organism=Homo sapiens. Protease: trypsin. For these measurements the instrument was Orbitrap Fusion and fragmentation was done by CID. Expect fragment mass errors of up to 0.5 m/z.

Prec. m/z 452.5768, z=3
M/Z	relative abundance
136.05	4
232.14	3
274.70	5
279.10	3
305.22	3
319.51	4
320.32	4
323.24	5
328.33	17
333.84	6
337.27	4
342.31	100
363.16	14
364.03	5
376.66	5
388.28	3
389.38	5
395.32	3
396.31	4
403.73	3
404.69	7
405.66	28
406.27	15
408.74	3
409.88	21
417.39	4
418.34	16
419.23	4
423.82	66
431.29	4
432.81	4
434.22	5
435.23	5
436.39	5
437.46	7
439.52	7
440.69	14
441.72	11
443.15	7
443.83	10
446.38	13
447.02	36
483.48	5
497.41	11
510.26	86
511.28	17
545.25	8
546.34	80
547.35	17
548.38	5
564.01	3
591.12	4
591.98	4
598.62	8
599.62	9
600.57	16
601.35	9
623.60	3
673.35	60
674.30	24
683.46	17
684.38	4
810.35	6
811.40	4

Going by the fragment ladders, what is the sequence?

The precursor at m/z 452.5768, charge 3+, has a neutral mass of 1354.709 Da.

y series read C-terminus first; origin at water plus a proton (19.018):
y2 232.14: +213.12 = perhaps G + R, or N + V (order unknown)
y3 363.16: +131.02 = M
y4 510.26: +147.10 = F
y5 673.35: +163.09 = Y
y6 810.35: +137.00 = H
From the last y ion to the intact peptide (MH+): 545.37 = perhaps L/I + Q, after taking off the terminal +304.21 (order unknown)

b series (read from the N-terminus; start 1.007, a proton):
b1 418.34: +417.33 = L/I with the terminal +304.21
b2 546.34: +128.00 = Q
b3 683.46: +137.12 = H

What the steps support is (tmtpro)-LQHYFM[213.12 Da]; they leave the rest open. Read L as L or I.

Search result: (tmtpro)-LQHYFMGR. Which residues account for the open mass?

The gap of 213.12 is GR, calculated 213.123.
The peptide's calculated mass is 1354.714 Da.

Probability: 99%
Peak labels: b3 2+ = 342.31 | y4 = 510.26 | b2 = 546.34 | b4 2+ = 423.82 | y5 = 673.35 | y6 2+ = 405.66 | y5 iso1 = 674.30 | b3 = 683.46 | y4 iso1 = 511.28 | b2 iso1 = 547.35 | b1 = 418.34 | y3 = 363.16 | b5 2+ = 497.41 | y6 = 810.35 | b3 iso1 = 684.38 | y5 2+ = 337.27 | b1 iso1 = 419.23 | y6 iso1 = 811.40 | imm. Y = 136.05 | y2 = 232.14